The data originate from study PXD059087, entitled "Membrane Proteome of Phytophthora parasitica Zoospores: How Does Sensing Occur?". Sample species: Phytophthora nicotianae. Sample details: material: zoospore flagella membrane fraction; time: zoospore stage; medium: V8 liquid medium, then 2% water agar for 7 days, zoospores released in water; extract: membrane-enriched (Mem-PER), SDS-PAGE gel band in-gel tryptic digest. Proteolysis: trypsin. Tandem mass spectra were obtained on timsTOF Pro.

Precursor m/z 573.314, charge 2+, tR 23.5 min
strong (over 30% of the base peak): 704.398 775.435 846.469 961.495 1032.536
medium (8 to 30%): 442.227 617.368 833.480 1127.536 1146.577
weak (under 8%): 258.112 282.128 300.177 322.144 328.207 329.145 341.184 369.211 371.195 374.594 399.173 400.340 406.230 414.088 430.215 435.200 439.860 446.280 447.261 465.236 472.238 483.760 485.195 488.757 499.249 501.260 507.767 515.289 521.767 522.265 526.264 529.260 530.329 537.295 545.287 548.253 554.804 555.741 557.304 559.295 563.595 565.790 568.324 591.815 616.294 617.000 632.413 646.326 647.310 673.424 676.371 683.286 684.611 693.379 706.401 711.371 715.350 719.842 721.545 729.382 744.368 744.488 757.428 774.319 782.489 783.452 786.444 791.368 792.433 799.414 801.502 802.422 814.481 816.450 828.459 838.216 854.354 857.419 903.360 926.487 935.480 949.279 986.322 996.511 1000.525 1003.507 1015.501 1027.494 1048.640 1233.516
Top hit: LADAASSILER
Match probability: 0.99
Modifications: none | Molecular formula: C48H84N14O18 | Share of listed intensity explained: 66% | Bond coverage: 8 of 10 | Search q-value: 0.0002 | Observed mass: 1144.613 Da | Residues whose order the peaks leave open: L9-R11
Ions assigned: 300.177 -> y5-H2O++; 329.145 -> internal ADAA; 371.195 -> b4; 442.227 -> b5; 472.238 -> y9-H2O++; 507.767 -> y10-H2O++; 529.260 -> b6; 530.329 -> y4; 616.294 -> b7; 617.368 -> y5; 704.398 -> y6; 711.371 -> b8-H2O; 729.382 -> b8; 757.428 -> y7-H2O; 775.435 -> y7; 828.459 -> y8-H2O; 846.469 -> y8; 961.495 -> y9; 1015.501 -> y10-NH3; 1032.536 -> y10